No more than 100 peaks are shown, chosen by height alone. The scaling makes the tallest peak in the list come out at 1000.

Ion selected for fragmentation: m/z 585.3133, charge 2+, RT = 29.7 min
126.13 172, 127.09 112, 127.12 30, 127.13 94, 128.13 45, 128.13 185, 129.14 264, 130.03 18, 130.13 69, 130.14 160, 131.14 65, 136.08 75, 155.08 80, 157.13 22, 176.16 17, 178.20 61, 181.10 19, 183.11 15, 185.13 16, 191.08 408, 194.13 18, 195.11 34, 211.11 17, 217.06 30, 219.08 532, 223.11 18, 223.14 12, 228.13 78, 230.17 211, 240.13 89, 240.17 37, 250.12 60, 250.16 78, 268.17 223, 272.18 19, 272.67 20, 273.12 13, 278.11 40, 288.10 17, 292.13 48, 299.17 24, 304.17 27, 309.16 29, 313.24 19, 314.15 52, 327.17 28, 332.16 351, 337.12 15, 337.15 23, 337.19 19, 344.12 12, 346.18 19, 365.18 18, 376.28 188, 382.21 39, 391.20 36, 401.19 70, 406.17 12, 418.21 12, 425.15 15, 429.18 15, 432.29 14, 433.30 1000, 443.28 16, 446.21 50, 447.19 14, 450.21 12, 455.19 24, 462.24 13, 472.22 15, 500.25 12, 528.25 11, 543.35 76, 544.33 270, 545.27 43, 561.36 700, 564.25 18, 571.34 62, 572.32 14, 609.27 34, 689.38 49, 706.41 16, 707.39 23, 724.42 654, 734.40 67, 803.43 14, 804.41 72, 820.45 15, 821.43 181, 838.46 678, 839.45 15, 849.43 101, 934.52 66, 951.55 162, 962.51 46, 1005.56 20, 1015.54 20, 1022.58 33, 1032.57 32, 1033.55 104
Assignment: M[Oxidation]ALNYQGK[TMT6plex]
Match probability: 99%
Alternative assignments: n/a
Modifications: oxidation on M1 and a TMT 6/10/11-plex tag on K8
Formula: C48[13C]4H85N12[15N]O15S
Precursor mass error: +0.6 ppm
Intensity explained: 82%
Cleavages seen: 7 of 7
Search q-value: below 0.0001
From protein: Phospholipid-transporting ATPase 11C (Atp11c, Q9QZW0)
Position in protein: 270-277
Precursor neutral mass: 1168.612 Da
Stretches of unproven order: none
Peaks accounted for:
| m/z | ion |
|---|---|
| 126.13 | reporter |
| 127.12 | reporter |
| 127.13 | reporter |
| 128.13 | reporter |
| 128.13 | reporter |
| 129.14 | reporter |
| 130.13 | reporter |
| 130.14 | reporter |
| 131.14 | reporter |
| 136.08 | immonium Y |
| 155.08 | b2-CH4SO+ |
| 157.13 | int(AL-CO) |
| 185.13 | int(AL) |
| 191.08 | a2+ |
| 219.08 | b2+ |
| 228.13 | int(LN) |
| 230.17 | whole tag |
| 250.12 | int(NY-CO) |
| 268.17 | b3-CH4SO+ |
| 278.11 | int(NY) |
| 292.13 | int(YQ) |
| 299.17 | int(ALN) |
| 304.17 | a3+ |
| 314.15 | b3-H2O+ |
| 332.16 | b3+ |
| 376.28 | y1+ |
| 382.21 | b4-CH4SO+ |
| 391.20 | int(LNY) |
| 406.17 | int(NYQ) |
| 418.21 | a4+ |
| 429.18 | b4-NH3+ |
| 433.30 | y2+ |
| 446.21 | b4+ |
| 462.24 | int(ALNY) |
| 543.35 | y3-H2O+ |
| 544.33 | y3-NH3+ |
| 545.27 | b5-CH4SO+ |
| 561.36 | y3+ |
| 609.27 | b5+ |
| 706.41 | y4-H2O+ |
| 707.39 | y4-NH3+ |
| 724.42 | y4+ |
| 821.43 | y5-NH3+ |
| 838.46 | y5+ |
| 934.52 | y6-NH3+ |
| 951.55 | y6+ |
| 1005.56 | y7-NH3+ |
| 1022.58 | y7+ |

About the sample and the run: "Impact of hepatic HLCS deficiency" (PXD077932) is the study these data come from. The sample material stems from Mus musculus. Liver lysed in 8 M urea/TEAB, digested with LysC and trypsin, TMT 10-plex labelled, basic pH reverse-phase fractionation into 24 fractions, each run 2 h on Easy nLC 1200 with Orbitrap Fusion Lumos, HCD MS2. Sample details: run type: fraction series; material: liver; genotype: Hlcs floxed; time: 24 h fasted; tmt mix: eGFP-injected control and iCre-injected Hlcs liver knockout; fraction: 23. Peptides were generated by digestion with trypsin. Measured on Orbitrap Fusion Lumos (HCD).